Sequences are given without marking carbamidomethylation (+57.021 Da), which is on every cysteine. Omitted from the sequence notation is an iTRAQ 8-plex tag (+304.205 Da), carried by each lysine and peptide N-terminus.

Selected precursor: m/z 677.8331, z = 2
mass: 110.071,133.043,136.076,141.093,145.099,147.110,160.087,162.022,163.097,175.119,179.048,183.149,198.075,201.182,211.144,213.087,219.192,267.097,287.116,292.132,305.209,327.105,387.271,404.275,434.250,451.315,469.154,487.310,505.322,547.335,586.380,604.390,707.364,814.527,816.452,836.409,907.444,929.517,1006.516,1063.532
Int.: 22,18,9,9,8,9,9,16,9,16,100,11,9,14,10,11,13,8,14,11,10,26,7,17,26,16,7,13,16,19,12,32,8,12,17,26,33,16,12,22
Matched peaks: y1+ +C = 179.048 | y2+ +L = 292.132 | b1+ +E = 434.250 | b2+ +I = 547.335 | b3+ +C = 707.364 | b4+ +E = 836.409 | b5+ +A = 907.444 | b6+ +V = 1006.516 | b7+ +G = 1063.532 | imm. C(cam) = 133.043 | cleaved tag = 305.209
Ranking:
- EICEAVGLC (99%)
Modifications: only the fixed ones
Monoisotopic mass: 1353.6575 Da
Precursor mass error: -4.3 ppm
Explained intensity: 42%
Cleavages seen: 8 of 8
From protein: Pulmonary surfactant-associated protein B (C7M84_011290, A0A423UA78)
Protein positions: 338-346
Cleavage: one end was not made by the enzyme

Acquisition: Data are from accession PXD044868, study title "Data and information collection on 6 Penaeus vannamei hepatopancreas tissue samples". Source organism: Penaeus vannamei. Proteins were proteolysed with trypsin. The data come from Q Exactive HF.